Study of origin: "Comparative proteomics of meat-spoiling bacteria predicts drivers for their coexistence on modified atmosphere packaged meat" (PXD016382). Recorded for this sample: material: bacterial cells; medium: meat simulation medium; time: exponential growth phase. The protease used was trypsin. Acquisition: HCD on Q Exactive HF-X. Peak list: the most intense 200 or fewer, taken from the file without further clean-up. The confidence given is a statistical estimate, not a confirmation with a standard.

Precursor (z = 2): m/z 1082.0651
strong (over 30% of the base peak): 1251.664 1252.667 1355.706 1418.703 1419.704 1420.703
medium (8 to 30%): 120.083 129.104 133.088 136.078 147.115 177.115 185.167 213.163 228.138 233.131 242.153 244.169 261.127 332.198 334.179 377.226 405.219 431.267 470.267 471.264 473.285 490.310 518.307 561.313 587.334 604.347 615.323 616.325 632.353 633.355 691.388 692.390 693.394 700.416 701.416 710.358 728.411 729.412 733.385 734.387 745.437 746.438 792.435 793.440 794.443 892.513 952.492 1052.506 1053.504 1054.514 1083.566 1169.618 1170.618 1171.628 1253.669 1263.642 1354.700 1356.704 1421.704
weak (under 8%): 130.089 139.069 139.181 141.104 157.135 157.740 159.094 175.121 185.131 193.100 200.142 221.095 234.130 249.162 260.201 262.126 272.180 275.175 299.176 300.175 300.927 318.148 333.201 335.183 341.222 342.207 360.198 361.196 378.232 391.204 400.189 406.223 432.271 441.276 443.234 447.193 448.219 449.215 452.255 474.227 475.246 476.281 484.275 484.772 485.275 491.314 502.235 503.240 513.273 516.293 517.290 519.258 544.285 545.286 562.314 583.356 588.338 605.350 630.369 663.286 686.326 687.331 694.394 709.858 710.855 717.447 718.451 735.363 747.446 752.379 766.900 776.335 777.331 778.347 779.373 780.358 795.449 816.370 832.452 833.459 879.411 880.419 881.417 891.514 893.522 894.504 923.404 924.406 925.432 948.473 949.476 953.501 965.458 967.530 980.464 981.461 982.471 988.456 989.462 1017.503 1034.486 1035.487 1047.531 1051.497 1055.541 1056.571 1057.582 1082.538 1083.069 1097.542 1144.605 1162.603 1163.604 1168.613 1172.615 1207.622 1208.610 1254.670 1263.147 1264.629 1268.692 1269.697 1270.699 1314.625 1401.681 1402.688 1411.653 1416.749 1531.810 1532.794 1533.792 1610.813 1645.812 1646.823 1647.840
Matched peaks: 129.104 y1-H2O, 130.089 y1-NH3, 136.078 imm Y, 147.115 y1, 157.135 a2, 185.131 b2, 242.153 b3, 260.201 y2, 334.179 int LGY, 335.183 int LGY 13C, 341.222 int LNI, 342.207 int LVE, 360.198 int M(ox)LV, 377.226 a4, 378.232 a4 13C, 391.204 int YLN, 405.219 b4, 406.223 b4 13C, 470.267 int LVEQ, 476.281 y4, 490.310 a5, 491.314 a5 13C, 518.307 b5, 615.323 b6-NH3, 616.325 b6-NH3 13C, 632.353 b6, 633.355 b6 13C, 686.326 int PDNM(ox)LV, 687.331 int PDNM(ox)LV 13C, 709.858 y12++, 728.411 b7-NH3, 729.412 b7-NH3 13C, 733.385 y6, 734.387 y6 13C, 745.437 b7, 746.438 b7 13C, 747.446 b7 13C2, 832.452 y7, 833.459 y7 13C, 952.492 y16-H2O++, 1354.700 y12-CH4SO, 1401.681 y12-NH3, 1402.688 y12-NH3 13C, 1418.703 y12
Putative peptide: ALGYLNIPDNM(ox)LVEQSEIK
Probability correct: 99%
Competing matches: none
Formula: C95H155N23O32S
Calculated monoisotopic mass: 2162.0929 Da
Error: +10.5 ppm
Intensity explained: 26%
Residues whose order the peaks leave open: A1-L2, P8-L12, E14-Q15, S16-E17